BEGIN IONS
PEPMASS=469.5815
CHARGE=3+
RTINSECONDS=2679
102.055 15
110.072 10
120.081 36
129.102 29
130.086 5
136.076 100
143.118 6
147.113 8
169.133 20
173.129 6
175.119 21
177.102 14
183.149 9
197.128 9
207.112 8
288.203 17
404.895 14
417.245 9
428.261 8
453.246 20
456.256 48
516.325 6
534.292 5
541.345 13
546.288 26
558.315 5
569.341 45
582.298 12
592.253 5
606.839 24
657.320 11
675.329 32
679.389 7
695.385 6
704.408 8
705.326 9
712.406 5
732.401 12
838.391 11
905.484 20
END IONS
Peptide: RVAELYEEELR
Match confidence: 99%
Modified residues: none
Calculated monoisotopic mass: 1405.7201 Da
Mass error: +1.8 ppm
Bond coverage: 7 of 10
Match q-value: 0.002
Protein's organism: Homo sapiens
Ions assigned:
- immonium E, 102.055
- b2-NH3++, 120.081
- immonium Y, 136.076
- y1, 175.119
- y2, 288.203
- y3, 417.245
- a4, 428.261
- b4, 456.256
- a5, 541.345
- y4, 546.288
- b5, 569.341
- y5-H2O, 657.320
- y5, 675.329
- a6, 704.408
- b6, 732.401
- y6, 838.391

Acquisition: In terms of species, the sample is from Homo sapiens. Sample conditions: material: healthy skin; clinical group: healthy volunteer. The protease used was trypsin. MS/MS on Q Exactive, fragmentation by HCD.